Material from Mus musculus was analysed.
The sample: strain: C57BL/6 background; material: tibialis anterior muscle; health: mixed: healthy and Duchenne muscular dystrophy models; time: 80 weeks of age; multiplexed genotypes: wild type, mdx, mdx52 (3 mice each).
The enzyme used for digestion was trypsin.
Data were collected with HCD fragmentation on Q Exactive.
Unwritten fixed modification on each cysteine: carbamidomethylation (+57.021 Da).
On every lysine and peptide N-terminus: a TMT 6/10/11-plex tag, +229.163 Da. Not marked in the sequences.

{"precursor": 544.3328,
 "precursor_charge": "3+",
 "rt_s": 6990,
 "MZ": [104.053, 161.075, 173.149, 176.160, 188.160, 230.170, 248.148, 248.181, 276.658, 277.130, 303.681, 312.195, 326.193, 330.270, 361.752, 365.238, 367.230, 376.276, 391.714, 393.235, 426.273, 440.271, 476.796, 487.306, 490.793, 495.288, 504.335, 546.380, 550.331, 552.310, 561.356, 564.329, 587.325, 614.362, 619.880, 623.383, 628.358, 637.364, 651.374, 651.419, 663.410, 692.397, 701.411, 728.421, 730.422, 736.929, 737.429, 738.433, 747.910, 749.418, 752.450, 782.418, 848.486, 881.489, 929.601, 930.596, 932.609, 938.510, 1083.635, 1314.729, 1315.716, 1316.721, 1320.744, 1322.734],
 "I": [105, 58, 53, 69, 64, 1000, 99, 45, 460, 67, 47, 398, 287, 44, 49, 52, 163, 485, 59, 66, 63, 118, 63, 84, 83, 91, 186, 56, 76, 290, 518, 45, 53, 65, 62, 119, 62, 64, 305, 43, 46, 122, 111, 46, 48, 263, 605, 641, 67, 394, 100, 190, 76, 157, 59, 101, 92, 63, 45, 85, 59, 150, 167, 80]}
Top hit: YKETFQK
Est. probability: 99%
Modifications: only the fixed ones; Formula: C68[13C]12H126N13[15N]3O19; Mass error: +4.1 ppm; Share of listed intensity explained: 25%; Taxon: Mus musculus; Observed mass: 1629.977 Da; Residues the ladder does not order: none
Annotation:
  230.17 intact tag
  376.28 y1
  504.34 y2
  881.49 y5
  440.27 b3^2
  752.45 y4
  487.31 y2-17
  490.79 b4^2
  393.24 b1
  628.36 b6^2
  619.88 y6^2
  365.24 a1
  564.33 b5^2